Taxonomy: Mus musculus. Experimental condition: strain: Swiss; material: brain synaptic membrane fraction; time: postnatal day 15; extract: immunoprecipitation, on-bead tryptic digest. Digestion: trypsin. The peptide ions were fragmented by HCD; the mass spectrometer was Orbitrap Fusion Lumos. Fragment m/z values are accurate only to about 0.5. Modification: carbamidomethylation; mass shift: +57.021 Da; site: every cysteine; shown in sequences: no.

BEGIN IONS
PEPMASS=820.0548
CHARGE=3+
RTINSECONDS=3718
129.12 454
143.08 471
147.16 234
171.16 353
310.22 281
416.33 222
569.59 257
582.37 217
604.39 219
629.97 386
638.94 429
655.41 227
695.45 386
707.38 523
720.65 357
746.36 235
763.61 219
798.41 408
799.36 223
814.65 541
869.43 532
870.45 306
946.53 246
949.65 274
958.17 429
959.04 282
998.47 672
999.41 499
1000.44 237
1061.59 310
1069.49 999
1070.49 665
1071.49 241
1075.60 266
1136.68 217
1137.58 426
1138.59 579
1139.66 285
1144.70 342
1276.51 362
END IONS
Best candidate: GIGGMKPSMSDTNLAEAGHFFYK (99%)
PTMs: none
Chemical formula: C109H164N28O33S2
Calculated mass: 2457.1457 Da
Precursor error: -1.3 ppm
Explained intensity: 65%
Cleavages seen: 13 of 22
Protein match: Protein piccolo (Pclo, Q9QYX7)
Position in protein: 2915-2937
Residues the ladder does not order: G1-I2, G3-M5, P7-S10, T12-N13, G18-H19
Peak labels: 1069.49 (y9+); 998.47 (y8+); 1070.49 (y9+ 13C); 869.43 (y7+); 999.41 (y8+ 13C); 143.08 (a2+); 129.12 (y1-H2O+); 638.94 (b13++); 958.17 (y17++); 798.41 (y6+); 695.45 (b14++); 629.97 (b13-H2O++); 1276.51 (b13+); 171.16 (b2+); 1144.70 (y21++); 1061.59 (b11+); 870.45 (y7+ 13C); 310.22 (y2+); 946.53 (b10+); 147.16 (y1+); 799.36 (y6+ 13C); 416.33 (b5+); 763.61 (y21+++); 604.39 (y4+)